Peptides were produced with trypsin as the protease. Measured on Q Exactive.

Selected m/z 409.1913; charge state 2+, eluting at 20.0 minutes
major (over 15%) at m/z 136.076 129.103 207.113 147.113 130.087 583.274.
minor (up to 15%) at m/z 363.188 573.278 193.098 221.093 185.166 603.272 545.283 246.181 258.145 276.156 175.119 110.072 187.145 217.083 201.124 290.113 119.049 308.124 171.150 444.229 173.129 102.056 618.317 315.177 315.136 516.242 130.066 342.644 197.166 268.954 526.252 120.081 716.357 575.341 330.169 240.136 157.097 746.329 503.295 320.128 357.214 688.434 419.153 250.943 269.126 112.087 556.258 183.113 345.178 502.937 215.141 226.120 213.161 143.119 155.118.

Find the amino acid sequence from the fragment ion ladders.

With m/z 409.1913 and charge 2+, the precursor has a neutral mass of 816.368 Da.

y ions read from the C-terminal end; the starting point is water plus a proton (19.018):
y1 147.113: +128.095 = K
y2 276.156: +129.043 = E
y3 363.188: +87.032 = S
y4 526.252: +163.064 = Y
y5 583.274: +57.022 = G
Gap between the last y ion and the whole peptide (MH+): 234.10 = possibly A + Y, or F + S, or H + P

Result: (234.10 Da)GYSEK, incomplete where a mass is shown.

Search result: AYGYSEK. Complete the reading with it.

234.10: AY, 234.100 by calculation
Total: 816.365 Da calculated, 816.368 Da from the precursor.

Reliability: 99%
Ion assignments: immonium Y (136.076); y1-H2O (129.103); a2 (207.113); y1 (147.113); y1-NH3 (130.087); y5 (583.274); y3 (363.188); internal YG-CO (193.098); internal YG (221.093); y2-H2O (258.145); y2 (276.156); internal SE (217.083); internal GYS-H2O (290.113); internal GYS (308.124); immonium E (102.056); y4 (526.252); y3-H2O (345.178)